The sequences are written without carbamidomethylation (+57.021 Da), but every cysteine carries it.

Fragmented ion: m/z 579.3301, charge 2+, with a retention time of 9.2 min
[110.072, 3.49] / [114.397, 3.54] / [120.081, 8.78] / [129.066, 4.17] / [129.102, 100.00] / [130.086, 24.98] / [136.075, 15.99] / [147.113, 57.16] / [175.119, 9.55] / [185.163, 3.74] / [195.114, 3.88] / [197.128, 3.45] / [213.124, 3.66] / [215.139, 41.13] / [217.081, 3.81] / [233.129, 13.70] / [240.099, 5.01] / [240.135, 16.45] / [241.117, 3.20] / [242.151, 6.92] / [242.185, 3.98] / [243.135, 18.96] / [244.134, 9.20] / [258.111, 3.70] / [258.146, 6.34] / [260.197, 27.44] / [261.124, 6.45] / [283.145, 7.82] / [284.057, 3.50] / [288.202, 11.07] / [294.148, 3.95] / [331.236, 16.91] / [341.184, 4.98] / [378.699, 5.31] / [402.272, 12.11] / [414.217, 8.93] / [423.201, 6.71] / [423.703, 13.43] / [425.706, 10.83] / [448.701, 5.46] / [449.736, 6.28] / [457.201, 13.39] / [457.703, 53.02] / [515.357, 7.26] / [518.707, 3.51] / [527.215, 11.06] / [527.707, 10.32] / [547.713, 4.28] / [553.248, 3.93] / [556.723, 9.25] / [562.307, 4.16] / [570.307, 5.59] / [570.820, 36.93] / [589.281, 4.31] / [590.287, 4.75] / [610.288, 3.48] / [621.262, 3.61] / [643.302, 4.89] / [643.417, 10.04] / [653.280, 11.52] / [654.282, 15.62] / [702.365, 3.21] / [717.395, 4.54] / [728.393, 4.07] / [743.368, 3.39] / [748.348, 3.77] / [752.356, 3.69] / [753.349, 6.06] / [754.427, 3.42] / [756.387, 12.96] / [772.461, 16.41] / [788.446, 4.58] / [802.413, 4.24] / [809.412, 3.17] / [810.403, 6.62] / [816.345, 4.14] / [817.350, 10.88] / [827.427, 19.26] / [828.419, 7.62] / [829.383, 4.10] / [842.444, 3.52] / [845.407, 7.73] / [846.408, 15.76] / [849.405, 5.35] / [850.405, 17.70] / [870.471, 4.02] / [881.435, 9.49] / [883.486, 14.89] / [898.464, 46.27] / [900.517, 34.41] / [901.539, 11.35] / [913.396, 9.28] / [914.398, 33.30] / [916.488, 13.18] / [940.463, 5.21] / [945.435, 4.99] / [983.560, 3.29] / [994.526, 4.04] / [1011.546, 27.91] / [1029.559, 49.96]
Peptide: KEQEQLAALK
Estimated probability: 0.99
Could also be: none
PTMs: none
Error: +0.4 ppm
Bond coverage: 9 of 9
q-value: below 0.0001
Protein match: ATPase inhibitor, mitochondrial (atp5if1b, A0A8D3EAF8)
Observed mass: 1156.646 Da
Annotation: 129.102 [y1-H2O] | 130.086 [y1-NH3] | 147.113 [y1] | 240.099 [EQ-H2O internal] | 240.135 [b2-H2O] | 241.117 [b2-NH3] | 242.151 [QL internal] | 242.185 [y2-H2O] | 258.111 [EQ internal] | 258.146 [b2] | 260.197 [y2] | 331.236 [y3] | 378.699 [b6++] | 402.272 [y4] | 414.217 [b7++] | 449.736 [b8++] | 515.357 [y5] | 570.820 [parent-NH3++] | 643.302 [b5] | 643.417 [y6] | 728.393 [a6] | 756.387 [b6] | 772.461 [y7] | 809.412 [b7-H2O] | 810.403 [b7-NH3] | 827.427 [b7] | 870.471 [a8] | 881.435 [b8-NH3] | 883.486 [y8-NH3] | 898.464 [b8] | 900.517 [y8] | 983.560 [a9] | 994.526 [b9-NH3] | 1011.546 [b9] | 1029.559 [y9]

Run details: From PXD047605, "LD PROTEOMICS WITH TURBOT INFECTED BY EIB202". Material from Scophthalmus maximus was analysed. The sample: material: liver lipid droplets; time: 48 hours post-injection; treatment: PBS injection (control). Cleavage enzyme: trypsin. Spectra from Q Exactive HF, fragmentation method HCD.